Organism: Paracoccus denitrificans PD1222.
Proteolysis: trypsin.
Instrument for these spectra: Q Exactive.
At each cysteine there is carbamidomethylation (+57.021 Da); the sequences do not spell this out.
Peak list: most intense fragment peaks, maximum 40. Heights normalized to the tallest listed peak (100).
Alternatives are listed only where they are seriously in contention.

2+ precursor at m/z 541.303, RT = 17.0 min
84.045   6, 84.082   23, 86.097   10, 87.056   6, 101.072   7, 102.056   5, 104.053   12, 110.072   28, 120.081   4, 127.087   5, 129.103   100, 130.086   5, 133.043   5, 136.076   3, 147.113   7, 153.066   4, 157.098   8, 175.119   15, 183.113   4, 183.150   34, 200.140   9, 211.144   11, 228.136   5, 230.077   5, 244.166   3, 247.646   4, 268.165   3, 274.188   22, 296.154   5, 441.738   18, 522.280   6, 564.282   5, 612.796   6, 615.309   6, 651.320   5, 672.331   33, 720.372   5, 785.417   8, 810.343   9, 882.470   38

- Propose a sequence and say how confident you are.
  AKPIGPDEVR (99%)

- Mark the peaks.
  84.045: imm E-H2O, 84.082: imm K-NH3, 86.097: imm L/I, 102.056: imm E, 175.119: y1, 183.113: b2-NH3, 200.140: b2, 268.165: internal PIG, 274.188: y2, 441.738: y8++, 615.309: y5, 672.331: y6, 785.417: y7, 882.470: y8

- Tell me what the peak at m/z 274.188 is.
  The peak at m/z 274.188 belongs to y2, i.e. the last 2 residues (VR), charge 1+.

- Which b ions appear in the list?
  b2.